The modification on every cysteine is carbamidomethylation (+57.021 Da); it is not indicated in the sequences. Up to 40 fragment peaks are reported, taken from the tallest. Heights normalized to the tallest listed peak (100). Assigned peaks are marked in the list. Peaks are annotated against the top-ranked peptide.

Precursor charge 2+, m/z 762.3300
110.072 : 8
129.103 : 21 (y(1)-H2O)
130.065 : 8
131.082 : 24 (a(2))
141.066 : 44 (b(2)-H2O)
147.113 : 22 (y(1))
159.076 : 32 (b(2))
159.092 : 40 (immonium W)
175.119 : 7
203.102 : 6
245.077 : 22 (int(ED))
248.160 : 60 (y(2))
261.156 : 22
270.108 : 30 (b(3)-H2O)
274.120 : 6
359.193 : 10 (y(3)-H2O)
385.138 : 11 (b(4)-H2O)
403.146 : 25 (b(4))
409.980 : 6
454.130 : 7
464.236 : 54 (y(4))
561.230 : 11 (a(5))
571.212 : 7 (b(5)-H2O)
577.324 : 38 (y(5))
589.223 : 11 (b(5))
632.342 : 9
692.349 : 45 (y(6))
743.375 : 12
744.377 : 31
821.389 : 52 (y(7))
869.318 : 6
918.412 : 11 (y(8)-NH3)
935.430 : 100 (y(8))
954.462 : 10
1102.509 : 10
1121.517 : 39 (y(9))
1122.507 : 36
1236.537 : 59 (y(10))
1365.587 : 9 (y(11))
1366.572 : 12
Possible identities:
#1 GTEDWNEDLSETK 99%
PTMs: none | Elemental formula: C63H94N16O28 | Precursor mass error: +2.0 ppm | Intensity explained: 80% | Protein: Ubiquitin-associated protein 2-like (UBAP2L, Q14157) | Protein positions: 245-257 | Species: Homo sapiens

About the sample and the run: The sample was prepared from Homo sapiens. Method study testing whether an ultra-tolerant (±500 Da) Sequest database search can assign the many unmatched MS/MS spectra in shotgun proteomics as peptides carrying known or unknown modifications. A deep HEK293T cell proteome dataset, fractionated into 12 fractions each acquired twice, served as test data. Sample conditions: strain: HEK293T; material: cells; method: Q Exactive, data-dependent MS/MS. These are HCD spectra.